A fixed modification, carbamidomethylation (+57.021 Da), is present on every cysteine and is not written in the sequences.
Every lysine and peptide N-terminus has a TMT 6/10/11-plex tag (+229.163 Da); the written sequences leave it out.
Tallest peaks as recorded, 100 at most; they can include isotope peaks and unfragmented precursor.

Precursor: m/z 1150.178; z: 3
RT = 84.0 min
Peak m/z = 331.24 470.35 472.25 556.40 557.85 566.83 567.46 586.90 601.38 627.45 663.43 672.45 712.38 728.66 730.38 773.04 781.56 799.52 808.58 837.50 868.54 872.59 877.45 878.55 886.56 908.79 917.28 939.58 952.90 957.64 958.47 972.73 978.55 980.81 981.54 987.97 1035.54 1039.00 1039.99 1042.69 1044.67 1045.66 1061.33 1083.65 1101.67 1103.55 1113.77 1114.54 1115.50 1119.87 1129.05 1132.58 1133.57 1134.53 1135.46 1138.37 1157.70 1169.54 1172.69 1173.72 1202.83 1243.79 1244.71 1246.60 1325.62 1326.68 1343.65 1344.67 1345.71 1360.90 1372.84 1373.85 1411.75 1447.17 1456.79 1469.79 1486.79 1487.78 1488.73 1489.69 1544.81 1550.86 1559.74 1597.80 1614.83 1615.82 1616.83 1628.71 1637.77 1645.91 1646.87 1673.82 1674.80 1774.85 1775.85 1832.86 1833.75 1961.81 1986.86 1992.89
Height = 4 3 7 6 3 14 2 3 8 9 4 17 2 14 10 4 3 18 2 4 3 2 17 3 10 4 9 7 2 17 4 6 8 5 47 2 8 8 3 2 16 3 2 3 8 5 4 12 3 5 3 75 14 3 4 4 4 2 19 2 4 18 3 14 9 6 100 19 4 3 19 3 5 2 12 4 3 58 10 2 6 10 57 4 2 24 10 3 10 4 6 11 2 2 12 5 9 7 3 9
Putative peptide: TPGAATASASGAAEDGACGCLPNPGTFEECHR
Assignment confidence: 99%
Share of listed intensity explained: 86% | Backbone bonds with an ion: 27 of 31 | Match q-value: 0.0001 | From protein: Mitochondrial import receptor subunit TOM40 homolog (TOMM40, O96008) | Protein positions: 57-88 | Species: Homo sapiens
Peak annotations: 472.25 -> y3+, 601.38 -> y4+, 730.38 -> y5+, 877.45 -> y6+, 978.55 -> y7+, 1035.54 -> y8+, 1132.58 -> y9+, 566.83 -> y9++, 1246.60 -> y10+, 1343.65 -> y11+, 672.45 -> y11++, 1456.79 -> y12+, 1673.82 -> y14+, 837.50 -> y14++, 1833.75 -> y15+, 952.90 -> y16++, 1961.81 -> y17+, 981.54 -> y17++, 1039.00 -> y18++, 1103.55 -> y19++, 1411.75 -> y27++, 1447.17 -> y28++, 1559.74 -> y31++, 331.24 -> b1+, 556.40 -> b4+, 627.45 -> b5+, 799.52 -> b7+, 886.56 -> b8+, 957.64 -> b9+, 1044.67 -> b10+, 1101.67 -> b11+, 1172.69 -> b12+, 1243.79 -> b13+, 1372.84 -> b14+, 1487.78 -> b15+, 1544.81 -> b16+, 773.04 -> b16++, 1615.82 -> b17+, 808.58 -> b17++, 1775.85 -> b18+, 1832.86 -> b19+, 917.28 -> b19++, 1992.89 -> b20+, 1637.77 -> b31++, 712.38 -> y5-H2O+, 1114.54 -> y9-H2O+, 1550.86 -> y31-H2O++, 781.56 -> b7-H2O+, 868.54 -> b8-H2O+, 939.58 -> b9-H2O+, 1083.65 -> b11-H2O+, 1469.79 -> b15-H2O+, 1597.80 -> b17-H2O+, 987.97 -> b20-H2O++, 1325.62 -> y25++ or y11-H2O+, 878.55 -> y6+ 13C, 958.47 -> b9+ 13C, 1045.66 -> b10+ 13C, 1133.57 -> y9+ 13C, 1173.72 -> b12+ 13C, 1244.71 -> b13+ 13C, 1344.67 -> y11+ 13C, 1373.85 -> b14+ 13C, 1488.73 -> b15+ 13C, 1674.80 -> y14+ 13C

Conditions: The specimen is from Homo sapiens. Conditions of this sample: run type: fraction series; strain: Jurkat; material: cells; health: T-cell acute lymphoblastic leukemia cell line; time: 4 hours; tmt channels: vehicle (DMSO) x3, ALV1 1 µM, ALV2 1 µM; fraction: 12. Cleaved with trypsin. Fragmentation: CID; instrument: Orbitrap Fusion Lumos. The fragment scans are low resolution (about ±0.5 m/z).